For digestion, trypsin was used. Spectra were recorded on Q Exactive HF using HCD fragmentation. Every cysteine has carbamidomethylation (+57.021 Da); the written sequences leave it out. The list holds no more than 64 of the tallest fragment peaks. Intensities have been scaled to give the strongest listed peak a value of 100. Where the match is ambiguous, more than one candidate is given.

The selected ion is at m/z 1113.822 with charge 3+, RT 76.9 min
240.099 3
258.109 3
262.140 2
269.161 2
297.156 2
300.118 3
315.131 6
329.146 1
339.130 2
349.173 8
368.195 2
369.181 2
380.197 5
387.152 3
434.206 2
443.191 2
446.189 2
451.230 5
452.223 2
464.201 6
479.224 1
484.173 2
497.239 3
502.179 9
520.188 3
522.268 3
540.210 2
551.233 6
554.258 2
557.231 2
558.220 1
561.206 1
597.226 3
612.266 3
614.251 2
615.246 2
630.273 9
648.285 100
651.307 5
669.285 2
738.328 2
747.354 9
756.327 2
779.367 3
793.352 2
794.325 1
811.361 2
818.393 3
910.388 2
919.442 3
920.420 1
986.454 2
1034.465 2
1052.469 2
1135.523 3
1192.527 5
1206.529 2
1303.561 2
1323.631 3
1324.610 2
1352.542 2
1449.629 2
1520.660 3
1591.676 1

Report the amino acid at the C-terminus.
Residue: lysine (K).

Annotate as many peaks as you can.
y2 at 262.140, y3 at 349.173, y4 at 464.201, y5 at 551.233, y6 at 648.285, y7 at 747.354, y8 at 818.393, y9 at 919.442, y10 at 1034.465, y11 at 1135.523, y12 at 1192.527, y14 at 1449.629, y15 at 1520.660, b3 at 315.131, b4 at 443.191, b5 at 557.231, b6 at 614.251, y4-H2O at 446.189, y6-H2O at 630.273, y13-NH3 at 1303.561, b5-NH3 at 540.210, b6-NH3 at 597.226, b8-NH3 at 793.352, b14-NH3 at 1352.542, int. EQ-H2O at 240.099, int. EQ at 258.109, int. PQA at 297.156, int. DSP at 300.118, int. AEQ at 329.146, int. NGPV at 368.195, int. PGPQ at 380.197, int. PSDS at 387.152, int. PGPQA at 451.230, int. PVDGQ at 497.239, int. PSDSD at 502.179, int. PGPQAA at 522.268, int. PVDGQG at 554.258

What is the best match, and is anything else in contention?
* NAEQNGPVDGQGDSPGPQAAEQGTDTAVPSDSDK (near certain, 99%)

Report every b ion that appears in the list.
b3, b4, b5 and b6.